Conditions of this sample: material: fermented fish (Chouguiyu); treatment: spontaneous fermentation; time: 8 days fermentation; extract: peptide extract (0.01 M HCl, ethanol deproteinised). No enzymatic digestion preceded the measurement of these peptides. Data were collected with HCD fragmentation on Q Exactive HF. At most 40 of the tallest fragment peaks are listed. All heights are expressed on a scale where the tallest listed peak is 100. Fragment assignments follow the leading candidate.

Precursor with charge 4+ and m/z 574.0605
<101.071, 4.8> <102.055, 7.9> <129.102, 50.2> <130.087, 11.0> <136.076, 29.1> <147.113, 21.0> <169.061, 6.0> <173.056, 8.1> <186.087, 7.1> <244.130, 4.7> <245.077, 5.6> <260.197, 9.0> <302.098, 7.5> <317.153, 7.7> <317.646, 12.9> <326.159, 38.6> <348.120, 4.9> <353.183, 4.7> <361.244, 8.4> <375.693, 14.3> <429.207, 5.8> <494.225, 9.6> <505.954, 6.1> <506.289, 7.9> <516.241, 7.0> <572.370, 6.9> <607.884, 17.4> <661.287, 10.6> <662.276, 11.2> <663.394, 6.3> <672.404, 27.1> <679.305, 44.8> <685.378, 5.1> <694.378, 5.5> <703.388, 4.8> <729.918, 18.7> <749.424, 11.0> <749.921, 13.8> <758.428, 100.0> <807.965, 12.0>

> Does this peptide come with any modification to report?
None to report.

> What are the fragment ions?
  147.113 y1
  260.197 y2
  361.244 y3
  572.370 y10++
  607.884 y11++
  672.404 y12++
  729.918 y13++
  758.428 y14++
  505.954 y14+++
  807.965 y15++
  703.388 y19+++
  186.087 b2
  429.207 b4
  516.241 b5
  679.305 b6
  129.102 y1-H2O
  130.087 y1-NH3
  663.394 y12-H2O++
  749.424 y14-H2O++
  749.921 y14-NH3++
  169.061 b2-NH3
  662.276 b6-NH3
  173.056 GD internal
  244.130 KD internal
  245.077 DE internal
  302.098 GDE internal
  494.225 KDSY internal
  101.071 immonium Q
  102.055 immonium E
  136.076 immonium Y
  506.289 y14+++ isotope

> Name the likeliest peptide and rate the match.
GQKDSYVGDEAQSKRGILTLK
Match confidence: 99%
Could also be: none

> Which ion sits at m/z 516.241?
Peak at m/z 516.241, assigned b5: the first 5 residues (GQKDS), charge 1+.